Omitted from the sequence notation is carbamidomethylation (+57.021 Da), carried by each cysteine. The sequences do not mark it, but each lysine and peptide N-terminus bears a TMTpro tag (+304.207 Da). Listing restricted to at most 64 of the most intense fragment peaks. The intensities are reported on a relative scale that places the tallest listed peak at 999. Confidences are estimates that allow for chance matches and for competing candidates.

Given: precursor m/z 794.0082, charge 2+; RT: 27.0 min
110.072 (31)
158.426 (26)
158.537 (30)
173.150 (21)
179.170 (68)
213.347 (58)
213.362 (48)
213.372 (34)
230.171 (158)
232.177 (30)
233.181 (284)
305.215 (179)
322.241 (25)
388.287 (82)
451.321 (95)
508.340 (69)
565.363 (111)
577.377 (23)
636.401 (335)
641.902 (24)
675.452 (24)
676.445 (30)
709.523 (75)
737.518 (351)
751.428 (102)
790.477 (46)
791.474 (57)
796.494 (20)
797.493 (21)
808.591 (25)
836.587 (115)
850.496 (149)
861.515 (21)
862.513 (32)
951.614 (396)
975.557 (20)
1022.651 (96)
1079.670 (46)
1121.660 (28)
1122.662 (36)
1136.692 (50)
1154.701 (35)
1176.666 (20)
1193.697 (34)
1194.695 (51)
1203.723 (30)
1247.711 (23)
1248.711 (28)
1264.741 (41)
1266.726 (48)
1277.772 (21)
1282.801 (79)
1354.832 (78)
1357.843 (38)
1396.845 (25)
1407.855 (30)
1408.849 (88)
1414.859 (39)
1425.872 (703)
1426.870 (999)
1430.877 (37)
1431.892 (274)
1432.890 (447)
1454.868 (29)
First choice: KVDAGGK
Reliability: near certain
Modifications: only the fixed ones
Calculated monoisotopic mass: 1585.9973 Da
Precursor mass error: +2.8 ppm
Measured neutral mass: 1586.002 Da
Peak annotations:
110.072 (31) <?>
158.426 (26) <?>
158.537 (30) <?>
173.150 (21) <?>
179.170 (68) <?>
213.347 (58) <?>
213.362 (48) <?>
213.372 (34) <?>
230.171 (158) <?>
232.177 (30) <?>
233.181 (284) <?>
305.215 (179) <intact tag>
322.241 (25) <?>
388.287 (82) <?>
451.321 (95) <y1>
508.340 (69) <y2>
565.363 (111) <y3>
577.377 (23) <?>
636.401 (335) <y4>
641.902 (24) <?>
675.452 (24) <?>
676.445 (30) <?>
709.523 (75) <a1>
737.518 (351) <b1>
751.428 (102) <y5>
790.477 (46) <?>
791.474 (57) <?>
796.494 (20) <?>
797.493 (21) <?>
808.591 (25) <a2>
836.587 (115) <b2>
850.496 (149) <y6>
861.515 (21) <?>
862.513 (32) <?>
951.614 (396) <b3>
975.557 (20) <?>
1022.651 (96) <b4>
1079.670 (46) <b5>
1121.660 (28) <?>
1122.662 (36) <?>
1136.692 (50) <b6>
1154.701 (35) <?>
1176.666 (20) <?>
1193.697 (34) <?>
1194.695 (51) <?>
1203.723 (30) <?>
1247.711 (23) <?>
1248.711 (28) <?>
1264.741 (41) <?>
1266.726 (48) <?>
1277.772 (21) <?>
1282.801 (79) <?>
1354.832 (78) <?>
1357.843 (38) <?>
1396.845 (25) <?>
1407.855 (30) <?>
1408.849 (88) <?>
1414.859 (39) <?>
1425.872 (703) <?>
1426.870 (999) <?>
1430.877 (37) <?>
1431.892 (274) <?>
1432.890 (447) <?>
1454.868 (29) <?>

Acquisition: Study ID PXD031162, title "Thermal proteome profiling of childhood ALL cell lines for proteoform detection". Species of origin: Homo sapiens. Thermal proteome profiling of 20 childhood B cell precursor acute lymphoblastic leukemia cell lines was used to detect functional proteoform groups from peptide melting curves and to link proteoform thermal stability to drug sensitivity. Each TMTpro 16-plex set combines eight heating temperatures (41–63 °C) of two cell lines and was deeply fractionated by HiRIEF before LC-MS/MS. Conditions of this sample: material: cells; health: childhood B cell precursor acute lymphoblastic leukemia; extract: soluble protein after heat treatment; fraction: 55. Proteins were proteolysed with trypsin. The measurements used Q Exactive HF as the mass spectrometer and HCD for fragmentation.